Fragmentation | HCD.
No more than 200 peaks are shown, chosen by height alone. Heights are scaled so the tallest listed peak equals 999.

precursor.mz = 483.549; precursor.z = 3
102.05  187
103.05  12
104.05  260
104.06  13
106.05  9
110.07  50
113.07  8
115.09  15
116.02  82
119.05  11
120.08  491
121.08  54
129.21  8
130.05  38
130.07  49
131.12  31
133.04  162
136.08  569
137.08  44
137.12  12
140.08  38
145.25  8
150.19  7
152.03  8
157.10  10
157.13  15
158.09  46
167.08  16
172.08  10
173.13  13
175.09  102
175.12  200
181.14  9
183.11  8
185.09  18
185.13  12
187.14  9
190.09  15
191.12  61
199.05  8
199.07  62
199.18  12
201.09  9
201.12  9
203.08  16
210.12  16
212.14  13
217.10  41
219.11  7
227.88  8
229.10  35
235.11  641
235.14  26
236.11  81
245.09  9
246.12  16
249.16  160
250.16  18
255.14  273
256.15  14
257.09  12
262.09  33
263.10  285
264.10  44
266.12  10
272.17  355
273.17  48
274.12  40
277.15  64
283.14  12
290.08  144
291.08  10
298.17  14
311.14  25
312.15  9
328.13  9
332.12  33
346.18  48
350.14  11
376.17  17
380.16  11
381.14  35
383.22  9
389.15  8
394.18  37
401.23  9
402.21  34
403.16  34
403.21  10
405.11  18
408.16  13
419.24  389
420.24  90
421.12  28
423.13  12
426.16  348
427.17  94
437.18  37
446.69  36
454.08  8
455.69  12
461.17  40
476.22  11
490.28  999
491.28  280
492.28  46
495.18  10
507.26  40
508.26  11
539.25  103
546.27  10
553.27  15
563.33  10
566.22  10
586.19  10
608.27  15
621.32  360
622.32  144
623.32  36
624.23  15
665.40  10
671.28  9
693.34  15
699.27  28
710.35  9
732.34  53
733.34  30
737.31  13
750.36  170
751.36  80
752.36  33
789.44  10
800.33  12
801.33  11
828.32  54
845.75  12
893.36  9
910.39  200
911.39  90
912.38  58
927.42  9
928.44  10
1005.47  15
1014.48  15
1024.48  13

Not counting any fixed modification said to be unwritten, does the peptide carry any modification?
Yes. Present: carbamidomethylation on C5.

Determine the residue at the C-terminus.
That is arginine (R).

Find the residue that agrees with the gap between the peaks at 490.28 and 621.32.
With a residue mass of 131.04, methionine (M) matches the gap of 131.04.

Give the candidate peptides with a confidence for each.
DFYLC[Carbamidomethyl]EMAFPR
Conf.: near certain

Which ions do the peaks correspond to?
imm E (102.05); imm M (104.05); imm F (120.08); imm F M+1 (121.08); imm C(cam) (133.04); imm Y (136.08); imm Y M+1 (137.08); y1-NH3 (158.09); y1 (175.12); int AF-CO (191.12); int MA (203.08); y3++ (210.12); int AF (219.11); a2 (235.11); a2 M+1 (236.11); b2-H2O (245.09); int LC[Carbamidomethyl]-CO (246.12); int YL-CO (249.16); int YL-CO M+1 (250.16); y2-NH3 (255.14); y2-NH3 M+1 (256.15); int C[Carbamidomethyl]E-CO (262.09); b2 (263.10); b2 M+1 (264.10); y2 (272.17); y2 M+1 (273.17); int LC[Carbamidomethyl] (274.12); int YL (277.15); int FY-CO (283.14); int C[Carbamidomethyl]E (290.08); int C[Carbamidomethyl]E M+1 (291.08); int FY (311.14); int EMA (332.12); y3-H2O (401.23); y3-NH3 (402.21); int LC[Carbamidomethyl]E (403.16); y3-NH3 M+1 (403.21); b3-H2O (408.16); y3 (419.24); y3 M+1 (420.24); int C[Carbamidomethyl]EM (421.12); b3 (426.16); b3 M+1 (427.17); int YLC[Carbamidomethyl] (437.18); y7-H2O++ (446.69); y7++ (455.69); y4 (490.28); y4 M+1 (491.28); y4 M+2 (492.28); b4 (539.25); int YLC[Carbamidomethyl]E (566.22); y5 (621.32); y5 M+1 (622.32); y5 M+2 (623.32); a5 (671.28); b5 (699.27); y6-H2O (732.34); y6-H2O M+1 (733.34); y6 (750.36); y6 M+1 (751.36); y6 M+2 (752.36); a6 (800.33); a6 M+1 (801.33); b6 (828.32); y7-NH3 (893.36); y7 (910.39); y7 M+1 (911.39); y8-H2O (1005.47)

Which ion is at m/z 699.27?
Identity of m/z 699.27: b5 - the first 5 residues (DFYLC), charge 1+.

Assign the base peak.
The ion y4 gives the peak at m/z 490.28; it corresponds to the last 4 residues (AFPR), charge 1+.